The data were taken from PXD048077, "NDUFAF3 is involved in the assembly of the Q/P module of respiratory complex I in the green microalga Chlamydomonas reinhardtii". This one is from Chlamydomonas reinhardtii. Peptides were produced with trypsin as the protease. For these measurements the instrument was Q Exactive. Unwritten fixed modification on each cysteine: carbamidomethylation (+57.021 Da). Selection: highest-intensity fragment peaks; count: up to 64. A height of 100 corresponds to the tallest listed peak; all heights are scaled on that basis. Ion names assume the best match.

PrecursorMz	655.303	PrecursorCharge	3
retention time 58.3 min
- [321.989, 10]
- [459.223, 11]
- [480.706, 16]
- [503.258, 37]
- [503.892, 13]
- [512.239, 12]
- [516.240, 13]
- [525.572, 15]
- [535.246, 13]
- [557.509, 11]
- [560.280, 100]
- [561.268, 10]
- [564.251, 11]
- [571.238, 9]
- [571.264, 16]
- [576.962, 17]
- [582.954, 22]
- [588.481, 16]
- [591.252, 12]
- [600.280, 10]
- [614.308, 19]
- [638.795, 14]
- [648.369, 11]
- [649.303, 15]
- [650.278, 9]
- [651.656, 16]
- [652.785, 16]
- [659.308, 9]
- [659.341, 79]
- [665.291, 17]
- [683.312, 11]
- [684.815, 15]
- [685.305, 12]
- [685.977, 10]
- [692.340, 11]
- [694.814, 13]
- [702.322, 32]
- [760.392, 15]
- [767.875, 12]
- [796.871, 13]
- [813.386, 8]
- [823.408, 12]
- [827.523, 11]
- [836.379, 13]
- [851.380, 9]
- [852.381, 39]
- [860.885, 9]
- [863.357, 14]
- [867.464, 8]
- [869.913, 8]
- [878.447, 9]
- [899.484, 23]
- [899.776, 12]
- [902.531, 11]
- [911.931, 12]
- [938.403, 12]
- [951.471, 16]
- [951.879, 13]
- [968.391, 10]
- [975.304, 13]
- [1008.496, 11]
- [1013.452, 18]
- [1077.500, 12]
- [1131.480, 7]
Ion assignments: 503.258 is y5, 560.280 is y6, 564.251 is b6-H2O, 649.303 is parent-H2O^3, 659.341 is y7, 665.291 is b7-H2O, 683.312 is b7, 851.380 is b8-H2O, 938.403 is b9-H2O, 951.471 is y9, 1013.452 is b10, 1077.500 is y11-H2O
Putative IDs:
1) NAHSATTWSGQ(deam)YVGGAEAR (40%)
Observed mass: 1962.887 Da